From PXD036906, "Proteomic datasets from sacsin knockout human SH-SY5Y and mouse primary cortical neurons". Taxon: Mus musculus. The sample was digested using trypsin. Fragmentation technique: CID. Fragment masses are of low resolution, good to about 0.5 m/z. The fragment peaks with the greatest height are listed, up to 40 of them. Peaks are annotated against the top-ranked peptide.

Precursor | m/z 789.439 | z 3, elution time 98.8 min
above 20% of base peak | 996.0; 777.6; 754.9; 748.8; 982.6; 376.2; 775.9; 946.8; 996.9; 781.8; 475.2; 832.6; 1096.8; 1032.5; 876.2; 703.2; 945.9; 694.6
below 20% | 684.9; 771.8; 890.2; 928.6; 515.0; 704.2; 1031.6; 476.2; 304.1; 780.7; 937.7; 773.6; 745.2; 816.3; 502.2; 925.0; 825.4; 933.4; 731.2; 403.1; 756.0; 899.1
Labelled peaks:
376.2,y1
475.2,y2
703.2,y4
816.3,y5
876.2,y15^2+
982.6,y17^2+
515.0,b3
694.6,b13^2+
775.9,b14^2+
832.6,b15^2+
890.2,b16^2+
946.8,b17^2+
996.0,b18^2+
1031.6,y18-H2O^2+
476.2,y2 13C
Call: (+229.16)-GDITPLMAASSGGYLDIVK(+229.16) (confidence 90%)
Molecular formula: C100[13C]8H178N22[15N]2O32S
Calculated mass: 2365.2969 Da
Matched intensity: 46%
Bonds covered: 9 of 18
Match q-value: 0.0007
Measured neutral mass: 2365.295 Da
Stretches of unproven order: G1-D2, P5-G13